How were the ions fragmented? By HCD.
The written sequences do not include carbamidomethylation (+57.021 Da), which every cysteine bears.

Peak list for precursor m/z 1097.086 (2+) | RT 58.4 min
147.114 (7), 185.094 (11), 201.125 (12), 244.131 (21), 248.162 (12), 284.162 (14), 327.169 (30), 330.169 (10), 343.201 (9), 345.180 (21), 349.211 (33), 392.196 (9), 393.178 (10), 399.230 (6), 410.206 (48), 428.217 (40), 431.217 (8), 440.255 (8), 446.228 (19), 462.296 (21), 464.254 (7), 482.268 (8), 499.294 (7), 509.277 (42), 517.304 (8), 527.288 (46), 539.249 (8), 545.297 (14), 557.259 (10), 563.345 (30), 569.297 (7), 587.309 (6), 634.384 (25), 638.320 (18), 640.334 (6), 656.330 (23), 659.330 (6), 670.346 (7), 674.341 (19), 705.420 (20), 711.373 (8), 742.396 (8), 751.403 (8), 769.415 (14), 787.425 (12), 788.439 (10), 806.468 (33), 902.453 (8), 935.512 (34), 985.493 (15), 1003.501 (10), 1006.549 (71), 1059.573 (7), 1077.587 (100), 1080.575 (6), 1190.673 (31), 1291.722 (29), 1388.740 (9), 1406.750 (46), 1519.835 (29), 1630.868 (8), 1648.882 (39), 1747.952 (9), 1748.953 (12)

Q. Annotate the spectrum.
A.
147.114 → y1 +K
248.162 → y2 +T
349.211 → y3 +T
462.296 → y4 +L
563.345 → y5 +T
634.384 → y6 +A
705.420 → y7 +A
806.468 → y8 +T
935.512 → y9 +E
1006.549 → y10 +A
1077.587 → y11 +A
1190.673 → y12 +L
1291.722 → y13 +T
1406.750 → y14 +D
1519.835 → y15 +L
1648.882 → y16 +E
1747.952 → y17 +V
244.131 → b3 +SGV
345.180 → b4 +T
446.228 → b5 +T
545.297 → b6 +V
674.341 → b7 +E
787.425 → b8 +L
902.453 → b9 +D
1003.501 → b10 +T
1059.573 → y11-H2O
1388.740 → y14-H2O
1630.868 → y16-H2O
327.169 → b4-H2O
428.217 → b5-H2O
527.288 → b6-H2O
656.330 → b7-H2O
769.415 → b8-H2O
985.493 → b10-H2O
517.304 → a6
201.125 → VT internal
330.169 → TVE internal
431.217 → TTVE internal
1748.953 → y17 M+1

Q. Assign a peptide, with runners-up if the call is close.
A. SGVTTVELDTLAAETAATLTTK, probability 99%

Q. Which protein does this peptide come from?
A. Ribonucleoside-diphosphate reductase large subunit (RRM1, P23921), residues 49 to 70.